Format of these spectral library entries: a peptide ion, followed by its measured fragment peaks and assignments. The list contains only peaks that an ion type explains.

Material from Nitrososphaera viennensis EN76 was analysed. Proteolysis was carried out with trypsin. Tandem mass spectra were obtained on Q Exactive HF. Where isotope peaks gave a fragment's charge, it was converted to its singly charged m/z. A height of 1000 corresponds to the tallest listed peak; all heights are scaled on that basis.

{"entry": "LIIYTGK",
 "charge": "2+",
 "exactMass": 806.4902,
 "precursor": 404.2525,
 "mz_values": [84.08, 86.10, 129.10, 130.09, 136.08, 147.11, 186.12, 199.18, 204.13, 227.18, 249.16, 277.15, 287.17, 305.18, 468.25, 581.33, 694.41],
 "intensity_values": [51, 1000, 97, 49, 47, 62, 21, 514, 161, 130, 60, 77, 34, 279, 173, 364, 36],
 "ion": ["immonium K-NH3", "immonium L/I", "y1-H2O", "y1-NH3", "immonium Y", "y1", "y2-H2O", "a2", "y2", "b2", "internal IY-CO", "internal IY", "y3-H2O", "y3", "y4", "y5", "y6"]}
P(correct): 99%

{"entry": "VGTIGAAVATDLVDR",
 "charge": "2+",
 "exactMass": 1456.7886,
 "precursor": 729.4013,
 "mz_values": [129.10, 157.10, 171.11, 175.12, 187.14, 197.13, 215.14, 240.13, 242.15, 258.14, 290.15, 299.17, 313.19, 353.22, 410.24, 481.28, 502.30, 552.31, 570.32, 617.32, 651.38, 718.37, 789.41, 888.48, 959.51, 1030.55, 1087.57, 1200.66],
 "intensity_values": [31, 38, 51, 178, 130, 30, 35, 163, 32, 249, 39, 57, 28, 91, 29, 53, 82, 78, 29, 20, 22, 146, 497, 468, 432, 245, 1000, 95],
 "ion": ["a2", "b2", "internal IG", "y1", "internal TI-CO", "internal TI-H2O", "internal TI", "b3-H2O", "internal IGA", "b3", "y2", "internal GAAV", "internal IGAA", "b4-H2O", "b5-H2O", "b6-H2O", "y4", "b7-H2O", "b7", "y5", "b8-H2O", "y6", "y7", "y8", "y9", "y10", "y11", "y12"]}
P(correct): 99%

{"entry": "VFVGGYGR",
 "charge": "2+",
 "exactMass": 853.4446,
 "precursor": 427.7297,
 "mz_values": [72.08, 120.08, 136.08, 158.09, 175.12, 215.11, 219.15, 247.14, 378.18, 452.22, 492.22, 509.25, 591.29, 608.31, 755.38],
 "intensity_values": [697, 572, 42, 28, 76, 37, 849, 425, 21, 85, 34, 799, 27, 1000, 168],
 "ion": ["immonium V", "immonium F", "immonium Y", "y1-NH3", "y1", "y2-NH3", "a2", "b2", "y3-NH3", "y4", "y5-NH3", "y5", "y6-NH3", "y6", "y7"]}
P(correct): 99%

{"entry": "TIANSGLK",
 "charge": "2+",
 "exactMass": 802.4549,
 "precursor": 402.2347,
 "mz_values": [74.06, 84.08, 86.10, 129.10, 130.09, 147.11, 187.14, 197.13, 215.14, 317.22, 330.14, 404.25, 518.29, 571.32, 572.30, 589.33, 702.42],
 "intensity_values": [92, 56, 228, 105, 24, 51, 1000, 21, 87, 17, 31, 48, 60, 25, 16, 728, 32],
 "ion": ["a1", "immonium K-NH3", "immonium L/I", "y1-H2O", "y1-NH3", "y1", "a2", "b2-H2O", "b2", "y3", "internal ANSG", "y4", "y5", "y6-H2O", "y6-NH3", "y6", "y7"]}
P(correct): 99%

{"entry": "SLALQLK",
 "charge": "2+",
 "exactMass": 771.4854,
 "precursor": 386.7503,
 "mz_values": [60.05, 84.04, 84.08, 86.10, 101.07, 129.10, 130.09, 147.11, 157.13, 173.13, 183.11, 185.13, 201.12, 242.15, 242.19, 260.20, 313.19, 370.25, 371.23, 501.34, 572.38],
 "intensity_values": [60, 32, 39, 776, 116, 69, 32, 100, 31, 1000, 173, 50, 321, 59, 32, 265, 150, 42, 48, 132, 534],
 "ion": ["a1", "immonium Q-NH3", "immonium K-NH3", "immonium L/I", "immonium Q", "y1-H2O", "y1-NH3", "y1", "internal LA-CO", "a2", "b2-H2O", "internal LA", "b2", "internal LQ", "y2-H2O", "y2", "internal ALQ", "y3-H2O", "y3-NH3", "y4", "y5"]}
P(correct): 98%

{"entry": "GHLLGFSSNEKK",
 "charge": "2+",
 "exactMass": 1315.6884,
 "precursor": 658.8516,
 "mz_values": [102.06, 110.07, 129.10, 130.09, 147.11, 167.09, 195.09, 244.09, 251.15, 257.20, 275.21, 280.18, 290.16, 308.17, 393.26, 404.25, 418.16, 421.26, 478.28, 518.29, 605.32, 625.35, 630.34, 692.36, 839.43, 878.44, 879.42, 896.45, 991.52, 992.51, 1009.53, 1042.50, 1122.62, 1316.69],
 "intensity_values": [15, 44, 184, 37, 59, 162, 1000, 16, 18, 19, 89, 28, 75, 785, 35, 18, 23, 124, 49, 31, 31, 50, 32, 94, 86, 30, 18, 509, 24, 30, 497, 48, 371, 225],
 "ion": ["immonium E", "immonium H", "y1-H2O", "y1-NH3", "y1", "a2", "b2", "internal NE", "internal HL", "y2-H2O", "y2", "a3", "b3-H2O", "b3", "a4", "y3", "internal SSNE", "b4", "b5", "y4", "y5", "b6", "y11^2", "y6", "y7", "y8-H2O", "y8-NH3", "y8", "y9-H2O", "y9-NH3", "y9", "b10", "y10", "precursor"]}
P(correct): 99%